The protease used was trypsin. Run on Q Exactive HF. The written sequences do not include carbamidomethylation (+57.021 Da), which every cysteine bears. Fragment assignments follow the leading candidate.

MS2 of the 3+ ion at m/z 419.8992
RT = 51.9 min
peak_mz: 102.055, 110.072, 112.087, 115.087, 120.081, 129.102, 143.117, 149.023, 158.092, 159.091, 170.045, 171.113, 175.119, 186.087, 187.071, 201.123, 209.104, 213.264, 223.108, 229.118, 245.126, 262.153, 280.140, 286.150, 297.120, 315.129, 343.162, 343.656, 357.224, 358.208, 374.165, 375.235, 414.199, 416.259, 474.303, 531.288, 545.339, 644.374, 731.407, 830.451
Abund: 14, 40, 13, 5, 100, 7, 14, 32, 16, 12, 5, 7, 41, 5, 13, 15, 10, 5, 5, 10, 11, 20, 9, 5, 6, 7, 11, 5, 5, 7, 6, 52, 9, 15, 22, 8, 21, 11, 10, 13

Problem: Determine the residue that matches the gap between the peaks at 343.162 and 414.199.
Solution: Difference 71.037, in line with alanine (A) (residue mass 71.037).

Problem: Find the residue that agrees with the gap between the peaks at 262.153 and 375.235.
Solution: Spacing 113.082 -> leucine or isoleucine (L/I), residue mass 113.084.

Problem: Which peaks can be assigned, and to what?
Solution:
175.119	y1
262.153	y2
375.235	y3
474.303	y4
545.339	y5
731.407	y7
229.118	b2
343.162	b3
414.199	b4
158.092	y1-NH3
245.126	y2-NH3
357.224	y3-H2O
358.208	y3-NH3
201.123	a2
143.117	int. LG-CO
171.113	int. LG
186.087	int. NA
187.071	int. GE
297.120	int. ENA-H2O
315.129	int. ENA
102.055	imm. E
112.087	imm. R-NH3

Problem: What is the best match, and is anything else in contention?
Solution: VENALGEAVLSR, secure